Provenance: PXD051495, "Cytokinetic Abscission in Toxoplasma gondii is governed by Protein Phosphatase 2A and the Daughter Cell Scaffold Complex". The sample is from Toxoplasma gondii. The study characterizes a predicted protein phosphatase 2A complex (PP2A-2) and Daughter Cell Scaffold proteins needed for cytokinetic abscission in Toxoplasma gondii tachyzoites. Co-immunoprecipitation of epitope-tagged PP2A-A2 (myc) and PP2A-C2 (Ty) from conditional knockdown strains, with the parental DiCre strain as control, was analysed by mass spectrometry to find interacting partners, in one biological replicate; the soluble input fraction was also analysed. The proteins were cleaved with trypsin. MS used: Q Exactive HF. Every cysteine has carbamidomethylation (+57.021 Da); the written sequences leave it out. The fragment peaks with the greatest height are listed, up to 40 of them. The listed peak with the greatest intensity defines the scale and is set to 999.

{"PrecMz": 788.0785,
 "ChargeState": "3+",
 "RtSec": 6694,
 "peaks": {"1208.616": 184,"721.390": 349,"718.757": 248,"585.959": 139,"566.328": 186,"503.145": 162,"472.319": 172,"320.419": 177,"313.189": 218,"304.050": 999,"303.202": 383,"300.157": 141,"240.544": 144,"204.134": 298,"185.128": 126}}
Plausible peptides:
1. ALQASLAADAELTADTVSM[Oxidation]AIVGK: 90%
Molecular formula: C100H172N26O37S; Monoisotopic mass: 2361.2097 Da; Error: +1.7 ppm; Intensity explained: 44%; Source protein: Proteasome subunit alpha type 1, putative (TGME49_278050, S8ESW5); Protein positions: 194-217; Species: Toxoplasma gondii
Peak labels: 204.134 is y2, 303.202 is y3, 721.390 is y7, 1208.616 is y12, 185.128 is b2, 313.189 is b3, 566.328 is b6-H2O